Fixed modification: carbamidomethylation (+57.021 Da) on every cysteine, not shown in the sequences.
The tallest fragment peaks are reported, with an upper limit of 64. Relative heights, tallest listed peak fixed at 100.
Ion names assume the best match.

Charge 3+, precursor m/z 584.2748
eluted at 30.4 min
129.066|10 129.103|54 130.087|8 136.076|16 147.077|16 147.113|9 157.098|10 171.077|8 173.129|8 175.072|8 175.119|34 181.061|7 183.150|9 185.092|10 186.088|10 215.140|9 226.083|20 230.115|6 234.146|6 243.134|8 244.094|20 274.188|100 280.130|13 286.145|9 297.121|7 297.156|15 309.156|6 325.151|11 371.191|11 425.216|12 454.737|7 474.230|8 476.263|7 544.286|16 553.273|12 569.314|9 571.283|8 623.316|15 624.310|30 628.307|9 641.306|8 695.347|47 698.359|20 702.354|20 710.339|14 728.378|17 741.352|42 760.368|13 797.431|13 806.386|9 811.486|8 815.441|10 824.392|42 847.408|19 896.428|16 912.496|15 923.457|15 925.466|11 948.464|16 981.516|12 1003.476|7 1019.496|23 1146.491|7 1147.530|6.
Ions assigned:
m/z 175.119: y1 +R
m/z 274.188: y2 +V
m/z 623.316: y5 +SFD
m/z 760.368: y6 +H
m/z 847.408: y7 +S
m/z 948.464: y8 +T
m/z 1019.496: y9 +A
m/z 175.072: b2 +SS
m/z 186.088: b4-NH3++
m/z 147.077: a2
Possible peptides:
- SSRGN[Deamidated]TQATSHSFDVR, uncertain
- SSRGNTQ[Deamidated]ATSHSFDVR, outside chance
- SSR[Deamidated]GNTQATSHSFDVR, outside chance
Same sequence; the site is what is uncertain.
Source protein: Protein odr-4 homolog (ODR4, Q5SWX8)
Species: Homo sapiens

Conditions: Origin (species): Homo sapiens. Sample conditions: material: colon mucosa biopsy; clinical group: rheumatoid arthritis, gastrointestinal healthy; method: label-free LC-MS/MS, Q Exactive Plus, positive DDA. Enzyme: trypsin. Precursors were fragmented using HCD.